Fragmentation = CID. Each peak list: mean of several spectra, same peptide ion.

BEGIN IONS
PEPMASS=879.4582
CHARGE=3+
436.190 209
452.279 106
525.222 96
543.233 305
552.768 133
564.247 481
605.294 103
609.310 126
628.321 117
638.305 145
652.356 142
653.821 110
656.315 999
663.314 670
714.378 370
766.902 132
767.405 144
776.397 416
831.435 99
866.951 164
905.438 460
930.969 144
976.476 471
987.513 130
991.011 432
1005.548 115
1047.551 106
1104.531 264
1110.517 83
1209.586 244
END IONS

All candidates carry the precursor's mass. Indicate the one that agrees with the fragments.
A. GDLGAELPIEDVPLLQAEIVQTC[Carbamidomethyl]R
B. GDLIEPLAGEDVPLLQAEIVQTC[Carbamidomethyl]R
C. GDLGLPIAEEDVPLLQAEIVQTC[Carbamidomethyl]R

A, namely GDLGAELPIEDVPLLQAEIVQTC[Carbamidomethyl]R.

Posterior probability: 99%
Ions assigned:
436.19: y3
452.28: int PLLQ
525.22: b6-H2O
543.23: b6
552.77: y9++
564.25: y4
609.31: y10++
628.32: a7
638.31: b7-H2O
652.36: int PLLQAE
656.32: b7
663.31: y5
714.38: y12++
776.40: y6
905.44: y7
976.48: y8
991.01: y17++
1047.55: y18++
1104.53: y9
1110.52: b11
1209.59: b12